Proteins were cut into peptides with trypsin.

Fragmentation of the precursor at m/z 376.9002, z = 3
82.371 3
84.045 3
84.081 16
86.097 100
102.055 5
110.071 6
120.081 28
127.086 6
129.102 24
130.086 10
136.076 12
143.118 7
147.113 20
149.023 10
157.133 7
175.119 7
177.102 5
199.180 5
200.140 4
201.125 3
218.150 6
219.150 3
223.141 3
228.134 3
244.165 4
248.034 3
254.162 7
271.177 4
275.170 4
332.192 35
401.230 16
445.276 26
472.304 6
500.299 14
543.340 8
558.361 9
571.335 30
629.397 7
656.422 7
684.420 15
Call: RPFVAILGGAK, probability 0.99
PTMs: none | Matched intensity: 82% | Backbone bonds with an ion: 9 of 10 | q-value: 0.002 | Specificity: one end was not made by the enzyme
What each peak is:
- 86.097: Imm-L/I
- 332.192: y4
- 571.335: b5
- 120.081: Imm-F
- 445.276: y5
- 129.102: y1-H2O
- 147.113: y1
- 401.230: b3
- 84.081: Imm-K-NH3
- 684.420: b6
- 500.299: b4
- 130.086: y1-NH3
- 558.361: y6
- 543.340: a5
- 656.422: a6
- 629.397: y7
- 254.162: b2
- 218.150: y2
- 472.304: a4
- 275.170: y3
- 200.140: y2-H2O
- 223.141: y5++
- 228.134: int(LGG)
- 201.125: y2-NH3